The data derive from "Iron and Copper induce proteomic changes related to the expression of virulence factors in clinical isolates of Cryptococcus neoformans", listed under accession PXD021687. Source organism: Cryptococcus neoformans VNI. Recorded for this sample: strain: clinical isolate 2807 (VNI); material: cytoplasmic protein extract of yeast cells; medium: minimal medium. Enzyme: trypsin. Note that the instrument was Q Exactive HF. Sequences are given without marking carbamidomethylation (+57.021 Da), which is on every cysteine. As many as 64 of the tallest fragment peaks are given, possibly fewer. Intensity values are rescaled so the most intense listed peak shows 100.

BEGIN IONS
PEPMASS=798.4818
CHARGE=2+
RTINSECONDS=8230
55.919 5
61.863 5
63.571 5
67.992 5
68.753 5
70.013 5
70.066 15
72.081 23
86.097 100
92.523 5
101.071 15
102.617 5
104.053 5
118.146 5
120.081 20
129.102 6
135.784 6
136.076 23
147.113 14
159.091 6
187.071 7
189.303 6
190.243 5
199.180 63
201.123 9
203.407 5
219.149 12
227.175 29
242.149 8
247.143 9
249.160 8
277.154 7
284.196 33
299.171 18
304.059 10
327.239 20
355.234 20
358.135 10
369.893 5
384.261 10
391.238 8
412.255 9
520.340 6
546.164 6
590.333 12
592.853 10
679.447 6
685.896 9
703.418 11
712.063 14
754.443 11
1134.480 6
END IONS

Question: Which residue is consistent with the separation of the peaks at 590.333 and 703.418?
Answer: The gap amounts to 113.085; the matching residue is leucine or isoleucine (L/I) at residue mass 113.084.

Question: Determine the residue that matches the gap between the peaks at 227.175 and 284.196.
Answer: With a residue mass of 57.021, glycine (G) matches the gap of 57.021.

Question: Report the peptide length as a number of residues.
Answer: 16 amino acid residues.

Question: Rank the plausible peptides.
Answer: LIGAGPTGLILAQLMK - 99%

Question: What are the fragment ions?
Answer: imm. L/I = 86.097; a2 = 199.180; b3 = 284.196; b2 = 227.175; a4 = 327.239; b4 = 355.234; int(IGAG) = 299.171; imm. Q = 101.071; imm. P = 70.066; y1 = 147.113; y5 = 590.333; y6 = 703.418; y11^2 = 592.853; a5 = 384.261; b5 = 412.255; y3 = 391.238; int(QL) = 242.149; y1-18 = 129.102; imm. M = 104.053

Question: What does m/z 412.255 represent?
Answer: m/z 412.255: b5, the first 5 residues (LIGAG), charge 1+.

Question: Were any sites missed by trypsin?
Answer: None present.

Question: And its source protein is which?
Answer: Chlorophyll synthesis pathway protein BchC (CNAG_01558, J9VU15), residues 169 to 184.

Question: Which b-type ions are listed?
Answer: b2, b3, b4 and b5.